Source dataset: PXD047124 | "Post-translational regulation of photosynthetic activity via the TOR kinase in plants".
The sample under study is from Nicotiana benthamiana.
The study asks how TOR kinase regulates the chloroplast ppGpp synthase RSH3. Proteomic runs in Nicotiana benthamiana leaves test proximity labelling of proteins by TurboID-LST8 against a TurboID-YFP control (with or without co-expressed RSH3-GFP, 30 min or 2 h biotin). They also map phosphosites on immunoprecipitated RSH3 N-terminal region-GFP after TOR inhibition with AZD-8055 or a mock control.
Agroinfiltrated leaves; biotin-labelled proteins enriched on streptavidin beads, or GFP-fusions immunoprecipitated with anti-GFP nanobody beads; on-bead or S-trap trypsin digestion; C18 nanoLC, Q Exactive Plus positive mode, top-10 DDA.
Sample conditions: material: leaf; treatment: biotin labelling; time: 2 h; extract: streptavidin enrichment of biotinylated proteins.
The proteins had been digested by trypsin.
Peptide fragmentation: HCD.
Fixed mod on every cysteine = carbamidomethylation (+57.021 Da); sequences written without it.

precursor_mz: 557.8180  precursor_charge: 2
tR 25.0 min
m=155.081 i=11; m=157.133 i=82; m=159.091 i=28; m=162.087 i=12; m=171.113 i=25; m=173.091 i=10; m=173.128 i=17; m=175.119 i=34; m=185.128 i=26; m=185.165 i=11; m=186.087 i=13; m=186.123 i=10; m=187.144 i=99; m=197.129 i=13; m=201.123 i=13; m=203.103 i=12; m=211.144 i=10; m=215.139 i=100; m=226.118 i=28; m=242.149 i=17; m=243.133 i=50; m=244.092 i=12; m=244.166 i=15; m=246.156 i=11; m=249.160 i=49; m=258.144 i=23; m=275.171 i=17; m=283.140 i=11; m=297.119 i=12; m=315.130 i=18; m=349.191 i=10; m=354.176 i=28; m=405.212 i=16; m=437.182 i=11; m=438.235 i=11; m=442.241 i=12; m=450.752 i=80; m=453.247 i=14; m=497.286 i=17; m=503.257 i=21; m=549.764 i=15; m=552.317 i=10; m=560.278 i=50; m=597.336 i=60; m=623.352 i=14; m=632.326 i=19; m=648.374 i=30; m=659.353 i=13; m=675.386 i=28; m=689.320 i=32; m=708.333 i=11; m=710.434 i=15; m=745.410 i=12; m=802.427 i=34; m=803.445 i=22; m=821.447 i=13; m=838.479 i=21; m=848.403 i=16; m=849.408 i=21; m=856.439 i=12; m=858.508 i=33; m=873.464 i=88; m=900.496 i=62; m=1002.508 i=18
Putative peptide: TLPQQVVAMK
Confidence in the match: very likely
Error: -0.2 ppm; Share of listed intensity explained: 30%; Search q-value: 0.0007; From protein: Receptor-like protein 4 (LOC107831680, A0A1S4DNF7); Protein positions: 375-384; Observed mass: 1113.621 Da; Order taken from the database: T1-L2, Q5-V7, A8-K10
Annotated peaks:
- 349.191: y3
- 675.386: y6
- 803.445: y7
- 900.496: y8
- 450.752: y8^2
- 215.139: b2
- 442.241: y8-17^2
- 197.129: b2-18
- 187.144: a2
- 354.176: int(PQQ)
- 453.247: int(PQQV)
- 552.317: int(PQQVV)
- 623.352: int(PQQVVA)